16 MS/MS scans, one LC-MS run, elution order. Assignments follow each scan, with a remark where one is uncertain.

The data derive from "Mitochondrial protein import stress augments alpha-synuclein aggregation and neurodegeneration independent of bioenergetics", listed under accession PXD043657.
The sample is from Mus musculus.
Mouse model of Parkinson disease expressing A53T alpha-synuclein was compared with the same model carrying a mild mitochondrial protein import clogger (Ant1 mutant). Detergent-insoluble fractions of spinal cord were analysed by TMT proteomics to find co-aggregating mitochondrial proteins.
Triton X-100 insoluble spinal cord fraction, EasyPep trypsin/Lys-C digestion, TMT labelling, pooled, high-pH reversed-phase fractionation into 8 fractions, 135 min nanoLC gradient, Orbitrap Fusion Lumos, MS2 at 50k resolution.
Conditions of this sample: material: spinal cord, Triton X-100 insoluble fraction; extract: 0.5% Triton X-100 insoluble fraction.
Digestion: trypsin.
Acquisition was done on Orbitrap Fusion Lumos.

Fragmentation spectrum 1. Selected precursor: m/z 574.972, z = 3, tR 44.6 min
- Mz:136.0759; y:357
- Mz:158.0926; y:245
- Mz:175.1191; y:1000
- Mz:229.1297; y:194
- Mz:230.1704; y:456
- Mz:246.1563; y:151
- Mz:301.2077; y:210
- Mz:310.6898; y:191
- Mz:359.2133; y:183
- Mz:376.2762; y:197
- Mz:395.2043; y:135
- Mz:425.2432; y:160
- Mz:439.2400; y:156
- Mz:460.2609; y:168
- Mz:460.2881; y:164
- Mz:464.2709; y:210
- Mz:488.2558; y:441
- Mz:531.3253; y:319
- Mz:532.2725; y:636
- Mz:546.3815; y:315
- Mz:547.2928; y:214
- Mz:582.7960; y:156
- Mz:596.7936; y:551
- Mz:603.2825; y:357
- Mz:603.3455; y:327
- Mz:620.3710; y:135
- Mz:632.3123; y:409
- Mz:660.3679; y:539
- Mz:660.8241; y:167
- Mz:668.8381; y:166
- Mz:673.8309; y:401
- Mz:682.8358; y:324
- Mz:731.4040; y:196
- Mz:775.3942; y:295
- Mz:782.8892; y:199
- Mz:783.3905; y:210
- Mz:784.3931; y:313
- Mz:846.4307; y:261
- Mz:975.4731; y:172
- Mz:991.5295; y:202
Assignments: 175.1191 = y1 | 246.1563 = y2 | 460.2881 = y4 | 531.3253 = y5 | 660.3679 = y6 | 775.3942 = y7 | 846.4307 = y8 | 975.4731 = y9 | 301.2077 = b1 | 464.2709 = b2 | 620.3710 = b3 | 310.6898 = b3++ | 439.2400 = b5++ | 532.2725 = b7++ | 596.7936 = b8++ | 632.3123 = b9++ | 682.8358 = b10++ | 158.0926 = y1-NH3 | 229.1297 = y2-NH3 | 603.3455 = b3-NH3 | 731.4040 = b4-NH3 | 673.8309 = b10-H2O++ | 136.0759 = immonium Y | 230.1704 = whole tag
Peptide call: [+229.1629]-AYRQEADEATLAR
Chance of being right: 99%
PTMs: a TMT 6/10/11-plex tag on the N-terminus | Specificity: one end was not made by the enzyme

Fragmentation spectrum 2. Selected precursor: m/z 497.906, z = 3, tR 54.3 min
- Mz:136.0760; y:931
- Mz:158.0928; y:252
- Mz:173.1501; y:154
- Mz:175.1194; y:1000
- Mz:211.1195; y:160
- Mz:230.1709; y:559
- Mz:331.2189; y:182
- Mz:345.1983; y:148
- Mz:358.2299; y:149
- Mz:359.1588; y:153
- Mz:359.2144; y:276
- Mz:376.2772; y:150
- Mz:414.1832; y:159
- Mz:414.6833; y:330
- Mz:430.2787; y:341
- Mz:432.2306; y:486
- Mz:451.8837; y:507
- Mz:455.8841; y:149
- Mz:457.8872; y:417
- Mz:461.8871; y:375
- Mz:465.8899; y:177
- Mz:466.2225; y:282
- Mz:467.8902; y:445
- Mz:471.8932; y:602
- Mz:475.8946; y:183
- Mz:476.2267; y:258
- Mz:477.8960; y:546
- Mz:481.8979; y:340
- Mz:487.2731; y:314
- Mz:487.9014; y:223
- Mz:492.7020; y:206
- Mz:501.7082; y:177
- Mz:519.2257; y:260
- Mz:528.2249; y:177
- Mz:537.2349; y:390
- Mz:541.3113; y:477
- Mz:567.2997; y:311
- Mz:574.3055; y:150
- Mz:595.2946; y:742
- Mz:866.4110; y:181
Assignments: none made
Peptide call: unidentified

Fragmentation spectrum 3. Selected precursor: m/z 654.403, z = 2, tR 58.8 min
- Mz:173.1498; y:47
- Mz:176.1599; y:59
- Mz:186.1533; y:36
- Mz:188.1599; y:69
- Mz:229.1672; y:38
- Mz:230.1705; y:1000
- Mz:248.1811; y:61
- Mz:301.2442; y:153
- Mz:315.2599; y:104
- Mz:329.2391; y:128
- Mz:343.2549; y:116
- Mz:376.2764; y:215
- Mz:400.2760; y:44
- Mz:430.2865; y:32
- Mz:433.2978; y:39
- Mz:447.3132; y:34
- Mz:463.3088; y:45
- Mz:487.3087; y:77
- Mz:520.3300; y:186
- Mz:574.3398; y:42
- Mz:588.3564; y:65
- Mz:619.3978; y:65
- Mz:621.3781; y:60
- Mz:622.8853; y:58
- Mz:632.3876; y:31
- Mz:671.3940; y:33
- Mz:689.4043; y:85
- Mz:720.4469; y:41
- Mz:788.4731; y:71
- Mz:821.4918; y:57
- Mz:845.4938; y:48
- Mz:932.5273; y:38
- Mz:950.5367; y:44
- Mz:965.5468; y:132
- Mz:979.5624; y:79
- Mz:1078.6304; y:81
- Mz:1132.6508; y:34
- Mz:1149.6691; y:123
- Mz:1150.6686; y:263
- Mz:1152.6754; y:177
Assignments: 376.2764 = y1 | 463.3088 = y2 | 520.3300 = y3 | 619.3978 = y4 | 720.4469 = y5 | 821.4918 = y6 | 965.5468 = y8 | 343.2549 = b1 | 400.2760 = b2 | 487.3087 = b3 | 588.3564 = b4 | 689.4043 = b5 | 788.4731 = b6 | 845.4938 = b7 | 932.5273 = b8 | 671.3940 = b5-H2O | 315.2599 = a1 | 230.1705 = whole tag
Peptide call: [+229.1629]-LGSTTVGSK[+229.1629]
Chance of being right: 99%
PTMs: a TMT 6/10/11-plex tag on the N-terminus and a TMT 6/10/11-plex tag on K9

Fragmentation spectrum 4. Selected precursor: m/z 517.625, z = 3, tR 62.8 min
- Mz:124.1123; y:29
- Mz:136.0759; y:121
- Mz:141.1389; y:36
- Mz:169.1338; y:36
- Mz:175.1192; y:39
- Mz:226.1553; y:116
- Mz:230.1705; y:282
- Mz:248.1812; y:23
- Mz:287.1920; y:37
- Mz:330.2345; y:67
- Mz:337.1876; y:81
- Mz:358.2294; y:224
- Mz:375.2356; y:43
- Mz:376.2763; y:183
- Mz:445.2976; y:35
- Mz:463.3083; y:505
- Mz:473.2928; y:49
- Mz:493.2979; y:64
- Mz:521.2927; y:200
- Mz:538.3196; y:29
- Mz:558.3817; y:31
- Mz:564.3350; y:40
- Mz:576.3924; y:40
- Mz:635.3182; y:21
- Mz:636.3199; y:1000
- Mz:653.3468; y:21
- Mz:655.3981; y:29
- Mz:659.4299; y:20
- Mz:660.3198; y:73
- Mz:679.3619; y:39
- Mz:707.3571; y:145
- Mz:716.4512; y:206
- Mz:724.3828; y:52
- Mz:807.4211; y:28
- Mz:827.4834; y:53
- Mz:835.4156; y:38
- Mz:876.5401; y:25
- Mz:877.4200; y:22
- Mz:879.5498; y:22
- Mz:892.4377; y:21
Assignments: 376.2763 = y1 | 463.3083 = y2 | 576.3924 = y3 | 659.4299 = y4 | 716.4512 = y5 | 287.1920 = b1 | 358.2294 = b2 | 521.2927 = b3 | 636.3199 = b4 | 707.3571 = b5 | 835.4156 = b6 | 892.4377 = b7 | 445.2976 = y2-H2O | 558.3817 = y3-H2O | 827.4834 = y6-NH3 | 330.2345 = a2 | 493.2979 = a3 | 679.3619 = a5 | 807.4211 = a6 | 136.0759 = immonium Y | 230.1705 = whole tag
Peptide call: [+229.1629]-GAYDAQGT[-18.0106]LSK[+229.1629]
Chance of being right: 90%
PTMs: a TMT 6/10/11-plex tag on the N-terminus, dehydration on T8 and a TMT 6/10/11-plex tag on K11

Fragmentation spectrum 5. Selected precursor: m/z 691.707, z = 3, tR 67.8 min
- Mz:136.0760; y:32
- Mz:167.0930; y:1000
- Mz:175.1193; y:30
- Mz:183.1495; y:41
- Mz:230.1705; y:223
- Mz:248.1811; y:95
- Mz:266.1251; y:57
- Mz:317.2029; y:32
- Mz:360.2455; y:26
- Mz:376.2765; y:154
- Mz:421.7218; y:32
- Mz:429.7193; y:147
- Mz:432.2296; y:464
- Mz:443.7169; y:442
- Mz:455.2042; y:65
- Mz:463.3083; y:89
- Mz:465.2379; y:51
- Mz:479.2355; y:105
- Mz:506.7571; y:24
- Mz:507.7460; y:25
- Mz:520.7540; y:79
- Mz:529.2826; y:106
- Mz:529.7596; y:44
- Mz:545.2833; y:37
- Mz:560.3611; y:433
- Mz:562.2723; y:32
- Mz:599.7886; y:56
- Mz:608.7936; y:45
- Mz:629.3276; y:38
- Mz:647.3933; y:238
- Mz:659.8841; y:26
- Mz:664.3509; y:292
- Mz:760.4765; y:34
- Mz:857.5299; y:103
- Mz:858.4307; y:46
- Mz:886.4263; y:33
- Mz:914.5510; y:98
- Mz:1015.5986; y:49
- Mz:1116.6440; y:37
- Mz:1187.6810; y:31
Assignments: 376.2765 = y1 | 463.3083 = y2 | 560.3611 = y3 | 647.3933 = y4 | 760.4765 = y5 | 857.5299 = y6 | 914.5510 = y7 | 1015.5986 = y8 | 1116.6440 = y9 | 1187.6810 = y10 | 317.2029 = b1 | 432.2296 = b2 | 529.2826 = b3 | 886.4263 = b5 | 443.7169 = b5++ | 479.2355 = b6++ | 529.7596 = b7++ | 608.7936 = b9++ | 520.7540 = b7-H2O++ | 599.7886 = b9-H2O++ | 858.4307 = a5 | 266.1251 = int(H[+57.0215]A) | 455.2042 = int(PYH[+57.0215]) | 136.0760 = immonium Y | 230.1705 = whole tag
Peptide call: [+229.1629]-SDPYH[+57.0215]ATTGPLSPSK[+229.1629]
Chance of being right: 75%

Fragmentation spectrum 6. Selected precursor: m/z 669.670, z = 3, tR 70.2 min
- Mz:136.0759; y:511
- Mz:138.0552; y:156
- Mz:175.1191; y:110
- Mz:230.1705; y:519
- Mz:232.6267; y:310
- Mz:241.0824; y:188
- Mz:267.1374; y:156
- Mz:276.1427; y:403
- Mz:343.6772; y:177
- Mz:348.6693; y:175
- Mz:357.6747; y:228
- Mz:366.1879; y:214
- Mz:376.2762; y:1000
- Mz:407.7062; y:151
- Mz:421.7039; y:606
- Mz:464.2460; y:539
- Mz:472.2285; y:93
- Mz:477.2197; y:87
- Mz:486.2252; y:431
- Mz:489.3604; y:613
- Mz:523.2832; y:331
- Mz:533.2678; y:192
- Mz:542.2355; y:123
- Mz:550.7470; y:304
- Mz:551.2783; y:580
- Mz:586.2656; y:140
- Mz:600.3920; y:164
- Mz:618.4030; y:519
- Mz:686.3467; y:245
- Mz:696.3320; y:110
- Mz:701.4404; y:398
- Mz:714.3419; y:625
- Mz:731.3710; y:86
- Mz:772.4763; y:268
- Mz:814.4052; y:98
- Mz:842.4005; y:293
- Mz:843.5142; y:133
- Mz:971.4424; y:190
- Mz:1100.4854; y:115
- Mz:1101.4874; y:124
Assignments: 376.2762 = y1 | 489.3604 = y2 | 618.4030 = y3 | 464.2460 = b2 | 232.6267 = b2++ | 551.2783 = b3 | 276.1427 = b3++ | 714.3419 = b4 | 357.6747 = b4++ | 842.4005 = b5 | 421.7039 = b5++ | 971.4424 = b6 | 486.2252 = b6++ | 1100.4854 = b7 | 550.7470 = b7++ | 586.2656 = b8++ | 600.3920 = y3-H2O | 701.4404 = y4-CH4SO | 772.4763 = y5-CH4SO | 843.5142 = y6-CH4SO | 533.2678 = b3-H2O | 267.1374 = b3-H2O++ | 696.3320 = b4-H2O | 348.6693 = b4-H2O++ | 477.2197 = b6-H2O++ | 542.2355 = b7-NH3++ | 523.2832 = a3 | 686.3467 = a4 | 814.4052 = a5 | 136.0759 = immonium Y | 230.1705 = whole tag | 1101.4874 = b7 isotope
Peptide call: [+229.1629]-D[-18.0106]HSYQEEAAM[+15.9949]ELK[+229.1629]
Chance of being right: 85%
PTMs: a TMT 6/10/11-plex tag on the N-terminus, dehydration on D1, oxidation on M10 and a TMT 6/10/11-plex tag on K13

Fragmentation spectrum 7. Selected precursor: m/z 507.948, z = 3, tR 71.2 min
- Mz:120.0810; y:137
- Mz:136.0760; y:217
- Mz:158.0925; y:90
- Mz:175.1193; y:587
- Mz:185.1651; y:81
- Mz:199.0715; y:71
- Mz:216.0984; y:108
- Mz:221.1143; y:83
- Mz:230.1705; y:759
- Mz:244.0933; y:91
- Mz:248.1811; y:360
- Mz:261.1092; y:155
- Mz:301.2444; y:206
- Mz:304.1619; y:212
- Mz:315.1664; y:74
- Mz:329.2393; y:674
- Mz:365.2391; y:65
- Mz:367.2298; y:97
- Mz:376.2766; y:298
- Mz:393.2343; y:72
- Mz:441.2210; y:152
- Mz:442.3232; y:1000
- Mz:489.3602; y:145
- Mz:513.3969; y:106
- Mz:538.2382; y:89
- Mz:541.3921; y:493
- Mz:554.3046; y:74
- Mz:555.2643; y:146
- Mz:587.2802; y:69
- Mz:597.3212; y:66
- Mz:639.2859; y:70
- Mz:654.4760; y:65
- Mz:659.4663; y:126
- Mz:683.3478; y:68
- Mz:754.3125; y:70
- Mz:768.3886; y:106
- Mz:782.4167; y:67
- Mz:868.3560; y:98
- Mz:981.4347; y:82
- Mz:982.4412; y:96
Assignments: 175.1193 = y1 | 304.1619 = y2 | 441.2210 = y3 | 221.1143 = y3++ | 555.2643 = y4 | 868.3560 = y7 | 981.4347 = y8 | 329.2393 = b1 | 442.3232 = b2 | 541.3921 = b3 | 654.4760 = b4 | 158.0925 = y1-NH3 | 538.2382 = y4-NH3 | 639.2859 = y5-NH3 | 754.3125 = y6-NH3 | 301.2444 = a1 | 513.3969 = a3 | 216.0984 = int(TN) | 230.1705 = whole tag | 982.4412 = y8 isotope
Peptide call: [+229.1629]-VLVLD[-18.0106]DTNHER
Chance of being right: 80%
Alternative assignments: [+229.1629]-VLVLDD[-18.0106]TNHER (10%)

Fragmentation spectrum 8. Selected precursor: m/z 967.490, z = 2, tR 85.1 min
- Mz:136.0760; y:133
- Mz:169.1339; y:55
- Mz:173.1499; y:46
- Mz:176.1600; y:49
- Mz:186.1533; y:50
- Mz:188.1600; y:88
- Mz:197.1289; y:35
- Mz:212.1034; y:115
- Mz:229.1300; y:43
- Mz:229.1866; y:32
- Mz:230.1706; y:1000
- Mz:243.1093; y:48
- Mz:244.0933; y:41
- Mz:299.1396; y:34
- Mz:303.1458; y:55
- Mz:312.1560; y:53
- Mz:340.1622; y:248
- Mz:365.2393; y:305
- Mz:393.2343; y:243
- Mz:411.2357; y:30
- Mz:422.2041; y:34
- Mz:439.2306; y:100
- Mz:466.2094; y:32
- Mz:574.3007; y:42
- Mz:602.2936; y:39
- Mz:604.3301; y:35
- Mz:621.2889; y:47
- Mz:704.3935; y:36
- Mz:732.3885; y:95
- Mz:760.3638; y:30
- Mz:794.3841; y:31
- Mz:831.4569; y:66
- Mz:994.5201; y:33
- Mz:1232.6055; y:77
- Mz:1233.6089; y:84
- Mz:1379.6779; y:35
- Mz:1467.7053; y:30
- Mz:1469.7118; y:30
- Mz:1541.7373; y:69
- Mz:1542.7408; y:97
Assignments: 621.2889 = y5 | 1541.7373 = y12 | 393.2343 = b1 | 604.3301 = b3 | 732.3885 = b4 | 831.4569 = b5 | 994.5201 = b6 | 760.3638 = y6-NH3 | 365.2393 = a1 | 704.3935 = a4 | 312.1560 = int(PVD) | 340.1622 = int(PNQ) | 439.2306 = int(PNQV) | 602.2936 = int(PNQVY) | 136.0760 = immonium Y | 230.1706 = whole tag | 1542.7408 = y12 isotope
Peptide call: [+229.1629]-YPNQVYYRPVDQY
Chance of being right: 99%
PTMs: a TMT 6/10/11-plex tag on the N-terminus | Specificity: one end was not made by the enzyme

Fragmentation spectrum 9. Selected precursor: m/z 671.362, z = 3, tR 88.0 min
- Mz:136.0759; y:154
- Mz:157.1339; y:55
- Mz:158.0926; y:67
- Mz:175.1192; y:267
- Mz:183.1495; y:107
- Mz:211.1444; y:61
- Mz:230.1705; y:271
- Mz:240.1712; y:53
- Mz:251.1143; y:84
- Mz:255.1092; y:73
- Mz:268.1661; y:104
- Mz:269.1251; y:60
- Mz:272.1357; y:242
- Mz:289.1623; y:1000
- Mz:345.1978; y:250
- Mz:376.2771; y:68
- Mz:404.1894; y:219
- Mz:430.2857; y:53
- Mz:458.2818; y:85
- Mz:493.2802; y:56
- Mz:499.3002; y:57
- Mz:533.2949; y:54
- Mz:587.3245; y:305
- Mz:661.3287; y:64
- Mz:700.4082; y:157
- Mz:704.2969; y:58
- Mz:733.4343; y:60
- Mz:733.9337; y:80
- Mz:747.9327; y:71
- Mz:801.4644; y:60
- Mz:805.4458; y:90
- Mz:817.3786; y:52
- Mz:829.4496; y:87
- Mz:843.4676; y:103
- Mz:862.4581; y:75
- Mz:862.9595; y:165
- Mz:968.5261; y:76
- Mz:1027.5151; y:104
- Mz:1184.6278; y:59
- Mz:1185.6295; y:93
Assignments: 175.1192 = y1 | 289.1623 = y2 | 404.1894 = y3 | 704.2969 = y6 | 817.3786 = y7 | 1027.5151 = y9 | 345.1978 = b1 | 458.2818 = b2 | 587.3245 = b3 | 700.4082 = b4 | 829.4496 = b5 | 493.2802 = b6++ | 862.4581 = b13++ | 158.0926 = y1-NH3 | 272.1357 = y2-NH3 | 968.5261 = b6-NH3 | 533.2949 = b7-NH3++ | 430.2857 = a2 | 183.1495 = int(PI-CO) | 211.1444 = int(PI) | 230.1705 = whole tag
Peptide call: [+229.1629]-DLEIERPILGQN[+0.9840]DNR
Chance of being right: 90%
Alternative assignments: [+229.1629]-DLEIERPILGQ[+0.9840]NDNR (10%)
PTMs: a TMT 6/10/11-plex tag on the N-terminus and deamidation on N12

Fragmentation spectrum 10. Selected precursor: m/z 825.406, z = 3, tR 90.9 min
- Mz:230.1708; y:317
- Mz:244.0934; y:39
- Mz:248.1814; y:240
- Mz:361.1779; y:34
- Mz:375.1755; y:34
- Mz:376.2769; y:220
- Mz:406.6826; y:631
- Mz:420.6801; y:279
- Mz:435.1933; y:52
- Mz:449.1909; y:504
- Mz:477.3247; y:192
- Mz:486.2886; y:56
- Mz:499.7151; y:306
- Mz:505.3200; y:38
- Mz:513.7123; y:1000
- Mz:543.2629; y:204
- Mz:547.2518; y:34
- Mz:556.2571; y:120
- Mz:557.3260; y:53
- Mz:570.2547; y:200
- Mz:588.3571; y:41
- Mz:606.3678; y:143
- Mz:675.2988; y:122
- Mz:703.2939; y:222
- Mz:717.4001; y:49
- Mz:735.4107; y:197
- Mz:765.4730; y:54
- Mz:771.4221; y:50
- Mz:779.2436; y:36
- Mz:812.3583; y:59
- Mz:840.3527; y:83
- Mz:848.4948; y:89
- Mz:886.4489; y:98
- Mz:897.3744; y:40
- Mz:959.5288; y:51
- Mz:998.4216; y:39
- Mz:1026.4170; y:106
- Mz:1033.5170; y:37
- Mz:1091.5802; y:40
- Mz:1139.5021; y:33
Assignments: 376.2769 = y1 | 477.3247 = y2 | 606.3678 = y3 | 735.4107 = y4 | 848.4948 = y5 | 1091.5802 = y7 | 543.2629 = b3 | 703.2939 = b4 | 840.3527 = b5 | 420.6801 = b5++ | 897.3744 = b6 | 449.1909 = b6++ | 1026.4170 = b7 | 513.7123 = b7++ | 1139.5021 = b8 | 570.2547 = b8++ | 588.3571 = y3-H2O | 717.4001 = y4-H2O | 959.5288 = y6-NH3 | 675.2988 = a4 | 812.3583 = a5 | 998.4216 = a7 | 244.0934 = int(DQ) | 230.1708 = whole tag
Peptide call: [+229.1629]-Q[-17.0265]SDC[+57.0215]HGEIIMDQLEETK[+229.1629]
Chance of being right: 70%

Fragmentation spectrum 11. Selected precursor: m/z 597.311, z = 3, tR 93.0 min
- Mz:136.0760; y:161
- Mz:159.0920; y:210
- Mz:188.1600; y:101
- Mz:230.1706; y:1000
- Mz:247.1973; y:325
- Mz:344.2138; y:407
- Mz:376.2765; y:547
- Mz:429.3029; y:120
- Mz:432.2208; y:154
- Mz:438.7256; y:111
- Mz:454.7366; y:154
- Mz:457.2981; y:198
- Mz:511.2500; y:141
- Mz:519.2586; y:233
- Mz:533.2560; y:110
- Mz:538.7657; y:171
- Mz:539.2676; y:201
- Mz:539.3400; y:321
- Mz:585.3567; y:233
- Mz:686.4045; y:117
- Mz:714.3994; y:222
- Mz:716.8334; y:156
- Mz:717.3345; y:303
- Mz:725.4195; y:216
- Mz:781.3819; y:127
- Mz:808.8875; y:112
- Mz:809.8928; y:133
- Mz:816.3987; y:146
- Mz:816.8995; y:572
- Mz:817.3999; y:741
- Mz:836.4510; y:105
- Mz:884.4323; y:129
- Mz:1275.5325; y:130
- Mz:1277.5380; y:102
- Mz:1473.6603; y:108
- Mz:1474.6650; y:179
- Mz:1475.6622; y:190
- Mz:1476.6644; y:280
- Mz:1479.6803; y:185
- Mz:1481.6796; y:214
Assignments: 376.2765 = y1 | 539.3400 = y2 | 725.4195 = y3 | 538.7657 = y6++ | 344.2138 = b1 | 457.2981 = b2 | 585.3567 = b3 | 714.3994 = b4 | 836.4510 = y4-H2O | 429.3029 = a2 | 686.4045 = a4 | 136.0760 = immonium Y | 159.0920 = immonium W | 230.1706 = whole tag | 539.2676 = y6++ isotope
Peptide call: [+229.1629]-NLQEAEEWYK[+229.1629] + a sodium ion in place of a proton (+21.982 Da) (site open)
Chance of being right: 90%

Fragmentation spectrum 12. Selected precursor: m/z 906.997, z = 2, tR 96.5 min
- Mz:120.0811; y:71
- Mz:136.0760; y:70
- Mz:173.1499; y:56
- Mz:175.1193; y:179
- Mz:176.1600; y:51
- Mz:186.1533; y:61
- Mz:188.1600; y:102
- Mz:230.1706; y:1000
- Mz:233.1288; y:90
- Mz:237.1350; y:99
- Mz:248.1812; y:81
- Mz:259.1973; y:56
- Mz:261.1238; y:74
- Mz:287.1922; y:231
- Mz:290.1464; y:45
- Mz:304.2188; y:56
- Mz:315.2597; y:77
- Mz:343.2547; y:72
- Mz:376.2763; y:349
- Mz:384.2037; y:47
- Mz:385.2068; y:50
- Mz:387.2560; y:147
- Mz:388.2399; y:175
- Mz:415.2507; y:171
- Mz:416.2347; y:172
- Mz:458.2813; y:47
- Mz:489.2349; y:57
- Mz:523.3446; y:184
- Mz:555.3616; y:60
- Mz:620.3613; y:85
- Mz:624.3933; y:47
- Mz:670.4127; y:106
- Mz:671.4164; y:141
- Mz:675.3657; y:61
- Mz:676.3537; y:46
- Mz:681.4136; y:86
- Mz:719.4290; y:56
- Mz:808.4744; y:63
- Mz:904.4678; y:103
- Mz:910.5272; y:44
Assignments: 376.2763 = y1 | 523.3446 = y2 | 624.3933 = y3 | 681.4136 = y4 | 287.1922 = b1 | 416.2347 = b2 | 676.3537 = b4 | 904.4678 = b6 | 259.1973 = a1 | 388.2399 = a2 | 489.2349 = int(PYID) | 120.0811 = immonium F | 136.0760 = immonium Y | 230.1706 = whole tag
Peptide call: [+229.1629]-GQ[+0.9840]PYIDEVGTFK[+229.1629]
Chance of being right: 90%
PTMs: a TMT 6/10/11-plex tag on the N-terminus, deamidation on Q2 and a TMT 6/10/11-plex tag on K12

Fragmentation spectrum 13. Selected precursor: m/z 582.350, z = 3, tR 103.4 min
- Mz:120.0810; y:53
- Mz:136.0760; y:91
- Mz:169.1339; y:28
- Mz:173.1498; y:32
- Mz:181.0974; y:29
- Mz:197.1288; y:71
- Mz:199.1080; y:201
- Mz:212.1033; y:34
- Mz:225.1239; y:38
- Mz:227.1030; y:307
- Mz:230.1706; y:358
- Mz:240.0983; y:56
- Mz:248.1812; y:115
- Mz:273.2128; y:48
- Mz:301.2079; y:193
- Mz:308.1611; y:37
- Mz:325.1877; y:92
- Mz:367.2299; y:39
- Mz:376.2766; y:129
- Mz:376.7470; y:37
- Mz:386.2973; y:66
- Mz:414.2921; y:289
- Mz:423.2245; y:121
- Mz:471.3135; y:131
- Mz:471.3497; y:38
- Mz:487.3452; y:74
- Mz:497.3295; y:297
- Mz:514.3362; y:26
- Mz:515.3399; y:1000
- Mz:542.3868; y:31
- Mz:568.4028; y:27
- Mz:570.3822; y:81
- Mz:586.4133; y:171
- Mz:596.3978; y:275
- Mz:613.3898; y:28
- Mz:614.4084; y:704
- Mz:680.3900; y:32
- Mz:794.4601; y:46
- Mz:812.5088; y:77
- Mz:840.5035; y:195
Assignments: none made
Peptide call: unknown

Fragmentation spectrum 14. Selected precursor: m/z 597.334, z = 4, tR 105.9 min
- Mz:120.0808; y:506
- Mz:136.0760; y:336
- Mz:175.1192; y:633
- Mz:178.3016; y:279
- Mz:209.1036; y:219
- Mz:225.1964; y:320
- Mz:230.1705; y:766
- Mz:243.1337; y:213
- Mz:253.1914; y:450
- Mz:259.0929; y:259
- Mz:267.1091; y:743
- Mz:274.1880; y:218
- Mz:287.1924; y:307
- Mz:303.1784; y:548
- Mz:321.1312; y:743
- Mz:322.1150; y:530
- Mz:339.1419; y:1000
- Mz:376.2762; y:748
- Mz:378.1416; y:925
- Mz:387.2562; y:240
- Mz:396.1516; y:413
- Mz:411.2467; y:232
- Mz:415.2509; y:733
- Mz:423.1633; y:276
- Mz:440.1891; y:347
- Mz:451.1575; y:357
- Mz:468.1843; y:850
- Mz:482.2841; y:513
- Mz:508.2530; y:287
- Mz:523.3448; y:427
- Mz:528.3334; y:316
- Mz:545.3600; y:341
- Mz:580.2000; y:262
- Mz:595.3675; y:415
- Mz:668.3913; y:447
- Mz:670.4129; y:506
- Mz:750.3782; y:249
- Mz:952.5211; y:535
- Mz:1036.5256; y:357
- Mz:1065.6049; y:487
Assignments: 175.1192 = y1 | 274.1880 = y2 | 411.2467 = y3 | 482.2841 = y4 | 595.3675 = y5 | 952.5211 = y8 | 1065.6049 = y9 | 287.1924 = b1 | 415.2509 = b2 | 528.3334 = b3 | 387.2562 = a2 | 378.1416 = int(Q[+0.9840]EH-H2O) | 396.1516 = int(Q[+0.9840]EH) | 230.1705 = whole tag
Peptide call: [+229.1629]-GQLRLEQ[+0.9840]EHLLEDIAHVR
Chance of being right: 75%
Alternative assignments: [+229.1629]-GQLRLEQEHLLEDIAHVR selected as M+1 (5%); [+229.1629]-GQ[+0.9840]LRLEQEHLLEDIAHVR (5%)

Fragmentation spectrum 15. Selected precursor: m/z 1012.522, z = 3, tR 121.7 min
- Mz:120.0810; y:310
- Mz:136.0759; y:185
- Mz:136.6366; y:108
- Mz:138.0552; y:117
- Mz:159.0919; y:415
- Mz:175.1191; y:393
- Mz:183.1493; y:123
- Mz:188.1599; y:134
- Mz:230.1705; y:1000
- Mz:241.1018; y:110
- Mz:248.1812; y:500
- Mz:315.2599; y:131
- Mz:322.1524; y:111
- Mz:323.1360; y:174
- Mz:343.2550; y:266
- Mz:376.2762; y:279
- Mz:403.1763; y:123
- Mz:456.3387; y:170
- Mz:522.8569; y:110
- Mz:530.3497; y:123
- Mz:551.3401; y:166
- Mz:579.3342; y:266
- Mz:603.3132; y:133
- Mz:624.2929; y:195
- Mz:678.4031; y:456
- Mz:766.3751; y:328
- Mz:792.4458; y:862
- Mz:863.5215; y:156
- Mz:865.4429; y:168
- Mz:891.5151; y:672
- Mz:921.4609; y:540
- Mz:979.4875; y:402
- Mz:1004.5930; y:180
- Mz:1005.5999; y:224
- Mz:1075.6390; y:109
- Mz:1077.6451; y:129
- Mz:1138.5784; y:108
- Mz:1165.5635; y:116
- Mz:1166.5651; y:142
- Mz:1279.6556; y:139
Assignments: 175.1191 = y1 | 624.2929 = y5 | 921.4609 = y8 | 579.3342 = b3 | 678.4031 = b4 | 792.4458 = b5 | 891.5151 = b6 | 1004.5930 = b7 | 1075.6390 = b8 | 403.1763 = y3-NH3 | 551.3401 = a3 | 863.5215 = a6 | 120.0810 = immonium F | 230.1705 = whole tag | 1005.5999 = b7 isotope
Peptide call: [+229.1629]-TTFVNVIASGQFNEDM[+15.9949]IPTVGFNMR selected as M+2
Chance of being right: 85%
PTMs: a TMT 6/10/11-plex tag on the N-terminus and oxidation on M16

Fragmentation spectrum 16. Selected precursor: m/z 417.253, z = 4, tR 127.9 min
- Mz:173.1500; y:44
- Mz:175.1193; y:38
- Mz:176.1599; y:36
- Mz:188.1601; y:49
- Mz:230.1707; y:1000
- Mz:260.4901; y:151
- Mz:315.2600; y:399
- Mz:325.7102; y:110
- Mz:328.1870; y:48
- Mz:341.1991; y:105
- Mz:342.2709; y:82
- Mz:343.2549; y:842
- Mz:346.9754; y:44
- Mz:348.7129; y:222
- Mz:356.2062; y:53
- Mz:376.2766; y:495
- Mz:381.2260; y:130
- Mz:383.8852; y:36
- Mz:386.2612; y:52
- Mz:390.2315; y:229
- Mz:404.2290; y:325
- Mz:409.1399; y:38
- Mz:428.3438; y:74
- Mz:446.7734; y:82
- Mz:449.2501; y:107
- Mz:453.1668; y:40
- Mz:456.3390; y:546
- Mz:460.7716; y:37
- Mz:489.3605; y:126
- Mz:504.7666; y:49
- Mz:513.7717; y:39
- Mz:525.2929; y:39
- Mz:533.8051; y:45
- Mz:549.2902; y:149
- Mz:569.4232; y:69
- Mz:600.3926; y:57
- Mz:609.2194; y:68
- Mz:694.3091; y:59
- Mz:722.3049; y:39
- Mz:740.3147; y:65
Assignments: none made
Peptide call: no peptide assigned